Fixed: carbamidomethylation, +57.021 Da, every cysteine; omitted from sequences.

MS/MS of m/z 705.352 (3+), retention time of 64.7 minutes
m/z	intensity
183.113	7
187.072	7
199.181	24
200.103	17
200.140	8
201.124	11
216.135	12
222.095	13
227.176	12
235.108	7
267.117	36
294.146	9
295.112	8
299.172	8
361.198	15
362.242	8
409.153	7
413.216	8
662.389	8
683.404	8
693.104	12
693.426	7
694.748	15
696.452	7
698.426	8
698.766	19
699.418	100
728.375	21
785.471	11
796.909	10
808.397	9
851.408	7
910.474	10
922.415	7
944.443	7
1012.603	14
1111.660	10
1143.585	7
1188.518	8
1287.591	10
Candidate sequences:
1. MYNIADRLETVMWESKK	90%
PTMs: none | Molecular formula: C93H148N24O28S2 | Monoisotopic mass: 2113.0336 Da | Matched intensity: 16% | Backbone bonds with an ion: 5 of 16 | Neutral mass: 2113.034 Da | Residues whose order the peaks leave open: M1-Y2, A5-V11, M12-E14, S15-K17
Annotation:
183.113	7	?
187.072	7	?
199.181	24	?
200.103	17	?
200.140	8	?
201.124	11	?
216.135	12	?
222.095	13	?
227.176	12	?
235.108	7	?
267.117	36	a2
294.146	9	?
295.112	8	b2
299.172	8	?
361.198	15	?
362.242	8	y3
409.153	7	b3
413.216	8	?
662.389	8	?
683.404	8	?
693.104	12	?
693.426	7	?
694.748	15	?
696.452	7	?
698.426	8	?
698.766	19	?
699.418	100	?
728.375	21	?
785.471	11	?
796.909	10	y13 2+
808.397	9	y6
851.408	7	?
910.474	10	y15 2+
922.415	7	?
944.443	7	?
1012.603	14	?
1111.660	10	?
1143.585	7	?
1188.518	8	?
1287.591	10	?

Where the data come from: Recorded for this sample: organism: Escherichia coli prey with Bdellovibrio bacteriovorus predator; strain: B. bacteriovorus HD100 Δbd0875 on E. coli S17-1; material: empty bdelloplasts enriched by Percoll gradient; genotype: predator deletion of bd0875 (MIDAS adhesin). Proteolytic enzyme: trypsin. Acquisition: HCD on Q Exactive.